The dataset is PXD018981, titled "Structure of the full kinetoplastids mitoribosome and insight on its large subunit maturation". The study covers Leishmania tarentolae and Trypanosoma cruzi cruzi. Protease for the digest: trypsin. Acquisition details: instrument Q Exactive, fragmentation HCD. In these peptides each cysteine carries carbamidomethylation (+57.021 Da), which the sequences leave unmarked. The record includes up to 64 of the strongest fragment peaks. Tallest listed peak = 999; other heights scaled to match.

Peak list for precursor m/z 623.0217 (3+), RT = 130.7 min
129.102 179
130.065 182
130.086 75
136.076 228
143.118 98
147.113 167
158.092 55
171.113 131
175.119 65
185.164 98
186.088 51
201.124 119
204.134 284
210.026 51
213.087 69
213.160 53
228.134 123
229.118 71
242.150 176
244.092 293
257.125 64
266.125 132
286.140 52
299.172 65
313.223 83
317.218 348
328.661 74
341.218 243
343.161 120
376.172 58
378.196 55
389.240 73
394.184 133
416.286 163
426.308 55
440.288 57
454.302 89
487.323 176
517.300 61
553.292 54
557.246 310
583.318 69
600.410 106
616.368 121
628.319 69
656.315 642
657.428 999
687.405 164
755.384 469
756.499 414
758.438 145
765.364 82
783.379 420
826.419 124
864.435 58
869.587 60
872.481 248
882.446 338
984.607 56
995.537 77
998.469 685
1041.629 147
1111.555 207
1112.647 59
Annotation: y1-H2O 129.10, y1-NH3 130.09, immonium Y 136.08, internal VA-CO 143.12, y1 147.11, internal VA 171.11, internal LV-CO 185.16, y2 204.13, internal LV 213.16, internal VAG 228.13, internal GLA 242.15, internal AGD 244.09, internal QQ 257.13, b2 266.13, internal GDL 286.14, y3 317.22, b5++ 328.66, internal VGLA 341.22, internal VAGD 343.16, b3-H2O 376.17, b6++ 378.20, b3 394.18, y4 416.29, y5 487.32, b4 557.25, y6 600.41, a5 628.32, b5 656.32, y7 657.43, b6 755.38, y8 756.50, b7 826.42, y9 869.59, y10 984.61, b9 998.47, y11 1041.63, b10 1111.56
Match: HQQYVVAGDLVGLAVLGK (confidence 99%)
Mods: none; Formula: C85H139N23O24; Calculated mass: 1866.0363 Da; Mass error: +3.7 ppm; Share of listed intensity explained: 72%; Backbone bonds with an ion: 16 of 17; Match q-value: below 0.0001; Species: Leishmania tarentolae; Neutral mass: 1866.043 Da; Stretches of unproven order: H1-Q2
Probable co-eluting peptide: EVRWPDVINAAVQIEK/3 at m/z 623.01, with b2 229.12, y3 389.24, y4 517.30, y5 616.37, y6 687.41, y7 758.44, b6 783.38, y8 872.48, b7 882.45, b8 995.54